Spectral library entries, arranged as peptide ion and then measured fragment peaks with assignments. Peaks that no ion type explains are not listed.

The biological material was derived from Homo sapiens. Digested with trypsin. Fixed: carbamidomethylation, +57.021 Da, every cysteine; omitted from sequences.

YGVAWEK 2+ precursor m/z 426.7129
221.090	3	b2
258.121	7	int(AW)
258.132	4	y4-H2O++
258.141	5	y2-H2O
276.154	15	y2
320.159	3	b3
414.211	10	int(GVAW)
462.233	34	y3
533.268	48	y4
632.336	32	y5
671.339	3	y6-H2O
689.361	100	y6
Confidence: 99%

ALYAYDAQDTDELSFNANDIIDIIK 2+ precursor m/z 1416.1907
419.228	2	b4
488.309	4	y4
601.388	2	y5
697.317	3	b6
768.356	3	b7
896.412	4	b8
943.557	4	y8
1011.450	2	b9
1112.481	7	b10
1207.067	1	y21++
1275.709	7	y11
1356.559	4	b12
1362.727	5	y12
1407.679	12	prec-NH3++
1475.808	1	y13
2831.367	100	prec
Confidence: 99%

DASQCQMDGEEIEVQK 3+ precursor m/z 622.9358
258.146	13	y2-NH3
274.101	10	b3
275.168	15	y2
402.169	13	b4
503.283	66	y4
616.368	100	y5
672.250	20	b6-H2O
690.250	33	b6
727.399	15	y6-H2O
745.411	61	y6
804.264	10	b7-NH3
821.299	16	b7
918.308	16	b8-H2O
931.471	63	y8
976.302	10	b9-NH3
1046.510	30	y9
1105.374	21	b10-NH3
1251.419	15	b11
Confidence: 99%